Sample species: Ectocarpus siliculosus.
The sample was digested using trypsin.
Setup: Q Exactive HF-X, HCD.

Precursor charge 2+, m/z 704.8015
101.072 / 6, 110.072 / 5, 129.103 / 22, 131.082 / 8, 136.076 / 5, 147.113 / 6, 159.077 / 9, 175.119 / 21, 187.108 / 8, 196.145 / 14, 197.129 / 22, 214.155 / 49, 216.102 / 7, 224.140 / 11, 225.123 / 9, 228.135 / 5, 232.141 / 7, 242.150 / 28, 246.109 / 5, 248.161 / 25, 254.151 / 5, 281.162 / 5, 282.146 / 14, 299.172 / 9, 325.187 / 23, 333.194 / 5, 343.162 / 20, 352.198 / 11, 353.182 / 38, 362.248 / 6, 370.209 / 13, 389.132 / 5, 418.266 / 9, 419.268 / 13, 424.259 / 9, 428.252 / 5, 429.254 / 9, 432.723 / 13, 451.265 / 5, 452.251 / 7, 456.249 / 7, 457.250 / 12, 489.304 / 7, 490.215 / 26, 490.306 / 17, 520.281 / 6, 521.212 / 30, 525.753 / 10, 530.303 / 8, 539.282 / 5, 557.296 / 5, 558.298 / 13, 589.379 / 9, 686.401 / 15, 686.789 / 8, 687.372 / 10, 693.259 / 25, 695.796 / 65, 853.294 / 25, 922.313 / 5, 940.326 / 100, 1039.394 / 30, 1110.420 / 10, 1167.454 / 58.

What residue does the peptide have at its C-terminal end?
That is arginine (R).

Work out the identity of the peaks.
- 175.119: y1
- 521.212: y4
- 693.259: y6
- 853.294: y7
- 940.326: y8
- 1039.394: y9
- 1167.454: y11
- 242.150: b2
- 299.172: b3
- 370.209: b4
- 922.313: y8-H2O
- 224.140: b2-H2O
- 225.123: b2-NH3
- 281.162: b3-H2O
- 282.146: b3-NH3
- 352.198: b4-H2O
- 353.182: b4-NH3
- 451.265: b5-H2O
- 452.251: b5-NH3
- 539.282: b6-NH3
- 101.072: a1
- 214.155: a2
- 695.796: precursor-H2O^2
- 187.108: internal-VS
- 228.135: internal-GAV

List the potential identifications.
1) QLGAVSC[+57.0215]GDGC[+57.0215]ER [0.99]

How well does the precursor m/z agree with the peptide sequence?
Against the calculated m/z of 704.8008, the error is +1.0 ppm.

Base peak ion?
It is y8 at m/z 940.326: the last 8 residues (SCGDGCER), charge 1+.